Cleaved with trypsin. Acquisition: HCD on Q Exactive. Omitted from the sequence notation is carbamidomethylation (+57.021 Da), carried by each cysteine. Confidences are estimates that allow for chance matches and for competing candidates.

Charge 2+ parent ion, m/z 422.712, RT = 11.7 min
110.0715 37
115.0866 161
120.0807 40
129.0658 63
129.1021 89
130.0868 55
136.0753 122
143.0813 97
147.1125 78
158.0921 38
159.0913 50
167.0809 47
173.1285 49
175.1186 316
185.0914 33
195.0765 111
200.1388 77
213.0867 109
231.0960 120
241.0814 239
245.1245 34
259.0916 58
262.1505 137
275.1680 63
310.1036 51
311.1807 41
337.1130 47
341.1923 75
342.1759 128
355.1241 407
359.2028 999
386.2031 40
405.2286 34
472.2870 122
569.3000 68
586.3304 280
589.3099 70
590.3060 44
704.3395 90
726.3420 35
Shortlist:
1. EENLPSR (confidence 99%)
Theoretical neutral mass: 843.4086 Da | Explained intensity: 65% | Bonds covered: 5 of 6 | Measured neutral mass: 843.409 Da
What each peak is:
110.0715 37 unknown
115.0866 161 unknown
120.0807 40 unknown
129.0658 63 unknown
129.1021 89 unknown
130.0868 55 unknown
136.0753 122 unknown
143.0813 97 unknown
147.1125 78 unknown
158.0921 38 y1-NH3
159.0913 50 unknown
167.0809 47 int(PS-H2O)
173.1285 49 unknown
175.1186 316 y1
185.0914 33 int(PS)
195.0765 111 unknown
200.1388 77 unknown
213.0867 109 unknown
231.0960 120 a2
241.0814 239 b2-H2O
245.1245 34 y2-NH3
259.0916 58 b2
262.1505 137 y2
275.1680 63 unknown
310.1036 51 unknown
311.1807 41 unknown
337.1130 47 unknown
341.1923 75 y3-H2O
342.1759 128 y3-NH3
355.1241 407 b3-H2O
359.2028 999 y3
386.2031 40 unknown
405.2286 34 unknown
472.2870 122 y4
569.3000 68 y5-NH3
586.3304 280 y5
589.3099 70 unknown
590.3060 44 unknown
704.3395 90 unknown
726.3420 35 unknown